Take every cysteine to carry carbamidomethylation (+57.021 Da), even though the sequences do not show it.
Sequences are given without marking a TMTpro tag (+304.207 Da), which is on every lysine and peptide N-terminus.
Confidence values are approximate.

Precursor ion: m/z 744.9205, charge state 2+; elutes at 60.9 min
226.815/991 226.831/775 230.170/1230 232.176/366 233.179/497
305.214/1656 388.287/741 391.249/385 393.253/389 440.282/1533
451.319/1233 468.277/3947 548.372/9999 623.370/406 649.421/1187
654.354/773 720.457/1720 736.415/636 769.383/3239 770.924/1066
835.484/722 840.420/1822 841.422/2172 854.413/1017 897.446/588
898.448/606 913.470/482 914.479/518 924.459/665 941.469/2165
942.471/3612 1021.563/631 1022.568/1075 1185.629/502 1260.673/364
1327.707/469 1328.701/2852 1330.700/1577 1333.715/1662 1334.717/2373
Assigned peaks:
451.319	y1 +K
548.372	y2 +P
649.421	y3 +T
720.457	y4 +A
835.484	y5 +D
1021.563	y6 +W
468.277	b1 +Y
654.354	b2 +W
769.383	b3 +D
840.420	b4 +A
941.469	b5 +T
440.282	a1
913.470	a5
305.214	whole tag
914.479	a5 13C
Shortlist:
- YWDATPK	99%
Modified residues: only the fixed ones
Molecular formula: C58[13C]14H107N11[15N]4O18
Matched intensity: 54%
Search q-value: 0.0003
Source protein: Putative outer membrane protein (Bd3059, Q6MIT9)
Protein positions: 163-169
Neutral mass: 1487.826 Da
Residues whose order the peaks leave open: none

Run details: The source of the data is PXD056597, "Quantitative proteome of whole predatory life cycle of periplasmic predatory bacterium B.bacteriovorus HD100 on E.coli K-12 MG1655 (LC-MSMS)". The analysed material came from Bdellovibrio bacteriovorus HD100. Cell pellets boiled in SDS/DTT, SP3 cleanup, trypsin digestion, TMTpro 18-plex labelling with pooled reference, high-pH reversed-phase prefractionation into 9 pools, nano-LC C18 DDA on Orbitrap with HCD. Sample details: strain: HD100 and K-12 MG1655; material: cell pellet; genotype: wild type; medium: Ca/HEPES buffer. The peptides come from proteins digested with trypsin. Spectra from Orbitrap Fusion Lumos.